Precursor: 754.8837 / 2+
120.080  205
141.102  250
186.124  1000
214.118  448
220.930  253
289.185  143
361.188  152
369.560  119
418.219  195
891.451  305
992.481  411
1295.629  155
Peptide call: NVFGVTGDISTEAAK 90%
Mass error: +0.7 ppm | Explained intensity: 78% | Backbone bonds with an ion: 5 of 14 | Neutral mass: 1507.753 Da
Peak labels:
- imm F, 120.080
- a2, 186.124
- b2, 214.118
- y3, 289.185
- b3, 361.188
- y9, 891.451
- y10, 992.481
- y13, 1295.629

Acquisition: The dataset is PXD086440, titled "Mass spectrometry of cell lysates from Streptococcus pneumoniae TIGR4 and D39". Organisms in this study: Streptococcus pneumoniae TIGR4 and Streptococcus pneumoniae D39. Proteins were digested with trypsin. Acquisition was done on Q Exactive HF.